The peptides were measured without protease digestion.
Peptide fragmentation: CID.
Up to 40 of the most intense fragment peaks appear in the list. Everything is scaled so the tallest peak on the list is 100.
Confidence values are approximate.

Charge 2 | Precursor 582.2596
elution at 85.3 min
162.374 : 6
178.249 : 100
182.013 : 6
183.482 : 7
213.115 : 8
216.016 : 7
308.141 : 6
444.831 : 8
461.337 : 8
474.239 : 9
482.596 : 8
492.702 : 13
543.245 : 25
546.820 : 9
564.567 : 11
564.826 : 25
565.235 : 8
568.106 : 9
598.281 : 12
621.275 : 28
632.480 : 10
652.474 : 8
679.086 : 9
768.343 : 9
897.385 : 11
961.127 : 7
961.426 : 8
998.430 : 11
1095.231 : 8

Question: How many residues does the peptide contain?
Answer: 9 residues long.

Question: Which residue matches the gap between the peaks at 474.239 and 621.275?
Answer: Between the peaks lies a gap of 147.036, matching methionine (M) with oxidation, for which the residue mass is 147.035.

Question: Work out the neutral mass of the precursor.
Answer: Using (m/z − 1.00728) × 2, the mass is 1162.505 Da.

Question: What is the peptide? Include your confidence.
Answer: MTQIM[+15.9949]FETF (confidence 0.95)

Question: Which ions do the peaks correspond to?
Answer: b_4 (474.239); y_4 (543.245); b_5 (621.275); b_6 (768.343); b_7 (897.385); b_8 (998.430)